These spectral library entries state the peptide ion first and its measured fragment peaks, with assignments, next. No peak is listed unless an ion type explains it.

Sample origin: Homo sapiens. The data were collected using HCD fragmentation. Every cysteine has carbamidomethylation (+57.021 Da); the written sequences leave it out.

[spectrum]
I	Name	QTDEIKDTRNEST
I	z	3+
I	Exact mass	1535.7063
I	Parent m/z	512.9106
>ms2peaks
pico 120.066 intens. 100.0 y1
pico 189.087 intens. 23.9 y2-H2O
pico 207.098 intens. 18.1 y2
pico 217.082 intens. 20.2 int(TD)
pico 245.076 intens. 41.9 int(DE)
pico 327.128 intens. 22.3 b3-H2O
pico 328.115 intens. 19.7 b3-NH3
pico 456.173 intens. 69.1 b4-H2O
pico 457.158 intens. 52.5 b4-NH3
pico 467.221 intens. 17.1 y8-NH3++
pico 475.730 intens. 31.0 y8++
pico 501.240 intens. 28.0 int(TRNE)
pico 506.906 intens. 64.4 p-H2O+++
pico 532.270 intens. 24.1 y9++
pico 569.255 intens. 18.0 b5-H2O
pico 587.785 intens. 19.3 y10-H2O++
pico 588.279 intens. 24.7 y5-H2O
pico 592.781 intens. 22.4 b10-NH3++
pico 654.311 intens. 26.7 y11++
pico 657.303 intens. 59.8 b11-NH3++
pico 700.327 intens. 17.9 b12-H2O++
pico 700.822 intens. 33.3 b12-NH3++
pico 704.832 intens. 28.7 y12++
pico 707.331 intens. 50.5 y6
pico 813.370 intens. 38.2 b7-NH3
pico 822.357 intens. 94.3 y7
pico 950.454 intens. 42.0 y8
Probability: 0.99

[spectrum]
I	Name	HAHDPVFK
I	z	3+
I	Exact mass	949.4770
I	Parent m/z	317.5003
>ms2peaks
pico 110.072 intens. 50.6 H immonium
pico 120.082 intens. 25.7 F immonium
pico 129.103 intens. 38.3 y1-H2O
pico 130.087 intens. 16.3 y1-NH3
pico 147.114 intens. 21.6 y1
pico 173.586 intens. 18.3 b3++
pico 181.109 intens. 22.1 a2
pico 191.094 intens. 5.3 b2-H2O
pico 197.130 intens. 27.7 y3++
pico 209.105 intens. 50.1 b2
pico 231.100 intens. 11.7 b4++
pico 245.656 intens. 6.7 y4++
pico 253.095 intens. 13.5 int(HD)
pico 276.172 intens. 13.4 y2-H2O
pico 279.626 intens. 5.2 b5++
pico 294.183 intens. 47.0 y2
pico 324.132 intens. 6.6 int(AHD)
pico 328.154 intens. 100.0 b3-H2O
pico 344.200 intens. 5.6 int(PVF)
pico 346.164 intens. 12.1 b3
pico 393.255 intens. 12.0 y3
pico 443.181 intens. 7.8 b4-H2O
pico 461.192 intens. 29.7 b4
pico 490.306 intens. 18.1 y4
pico 558.244 intens. 9.1 b5
Probability: 0.99

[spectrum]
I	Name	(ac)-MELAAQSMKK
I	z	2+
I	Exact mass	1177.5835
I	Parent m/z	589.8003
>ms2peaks
pico 129.103 intens. 45.7 y1-H2O
pico 130.086 intens. 9.5 y1-NH3
pico 146.064 intens. 10.1 a1
pico 147.113 intens. 20.9 y1
pico 174.058 intens. 39.8 b1
pico 303.102 intens. 64.9 b2
pico 416.185 intens. 25.2 b3
pico 438.752 intens. 9.3 y8++
pico 487.220 intens. 19.9 b4
pico 493.279 intens. 8.4 y4
pico 494.267 intens. 33.2 y9-H2O++
pico 503.276 intens. 9.4 y9++
pico 692.376 intens. 57.4 y6
pico 763.413 intens. 100.0 y7
pico 876.495 intens. 27.1 y8
Probability: 0.99

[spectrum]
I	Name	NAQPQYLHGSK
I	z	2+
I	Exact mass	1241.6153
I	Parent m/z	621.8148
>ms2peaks
pico 129.102 intens. 11.1 y1-H2O
pico 147.112 intens. 7.5 y1
pico 158.092 intens. 39.4 a2
pico 167.093 intens. 18.8 int(HG-CO)
pico 186.087 intens. 38.7 b2
pico 195.088 intens. 26.8 int(HG)
pico 200.103 intens. 8.6 int(AQ)
pico 226.119 intens. 22.8 int(QP)
pico 282.119 intens. 7.9 int(HGS)
pico 291.166 intens. 19.1 y3
pico 297.120 intens. 14.6 b3-NH3
pico 314.146 intens. 28.2 b3
pico 389.182 intens. 24.5 int(PQY)
pico 410.215 intens. 7.7 y4-H2O
pico 428.225 intens. 43.2 y4
pico 465.245 intens. 10.1 y8++
pico 502.267 intens. 14.8 int(PQYL)
pico 520.269 intens. 8.3 y9-H2O++
pico 520.761 intens. 11.8 y9-NH3++
pico 541.309 intens. 16.9 y5
pico 639.327 intens. 20.6 int(PQYLH)
pico 696.347 intens. 8.3 int(PQYLHG)
pico 704.372 intens. 23.1 y6
pico 815.412 intens. 12.9 b7
pico 832.434 intens. 9.5 y7
pico 911.473 intens. 10.0 y8-H2O
pico 929.483 intens. 100.0 y8
pico 1040.516 intens. 10.2 y9-NH3
Probability: 0.99